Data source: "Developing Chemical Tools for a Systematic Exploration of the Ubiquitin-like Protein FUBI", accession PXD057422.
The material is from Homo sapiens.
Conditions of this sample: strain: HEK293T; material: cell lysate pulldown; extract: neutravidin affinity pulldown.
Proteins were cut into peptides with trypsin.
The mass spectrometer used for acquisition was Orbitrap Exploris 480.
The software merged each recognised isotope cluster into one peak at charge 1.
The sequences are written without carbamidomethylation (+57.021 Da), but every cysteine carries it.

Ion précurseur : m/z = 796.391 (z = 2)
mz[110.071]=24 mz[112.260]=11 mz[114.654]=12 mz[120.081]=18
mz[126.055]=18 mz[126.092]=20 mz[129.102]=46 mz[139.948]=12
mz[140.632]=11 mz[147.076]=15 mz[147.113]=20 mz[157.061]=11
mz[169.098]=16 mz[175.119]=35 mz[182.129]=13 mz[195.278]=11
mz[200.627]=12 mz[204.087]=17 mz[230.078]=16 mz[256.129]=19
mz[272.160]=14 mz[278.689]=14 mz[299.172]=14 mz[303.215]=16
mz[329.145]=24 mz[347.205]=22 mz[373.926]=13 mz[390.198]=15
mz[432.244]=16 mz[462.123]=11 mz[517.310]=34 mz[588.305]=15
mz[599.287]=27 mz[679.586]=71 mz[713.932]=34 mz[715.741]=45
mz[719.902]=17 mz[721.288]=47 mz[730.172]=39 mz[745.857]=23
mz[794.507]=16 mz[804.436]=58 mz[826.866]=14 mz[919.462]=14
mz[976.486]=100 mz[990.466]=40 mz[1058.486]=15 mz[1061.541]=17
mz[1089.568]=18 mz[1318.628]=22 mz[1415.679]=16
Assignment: SSVNDIGDDWK[+28.0313]ATR (probable, 85%)
Calculated monoisotopic mass: 1590.7638 Da; Explained intensity: 28%; Protein match: Avidin (AVD, P02701); Neutral mass: 1590.767 Da; Residues whose order the peaks leave open: S1-V3, N4-D5, D9-K11, A12-T13
Peak assignments:
* 976.486 = y(8)
* 804.436 = y(6)
* 175.119 = y(1)
* 329.145 = VND internal
* 347.205 = y(3)
* 1318.628 = y(11)
* 256.129 = b(3)-H2O
* 1089.568 = y(9)
* 147.076 = a(2)
* 919.462 = y(7)
* 157.061 = b(2)-H2O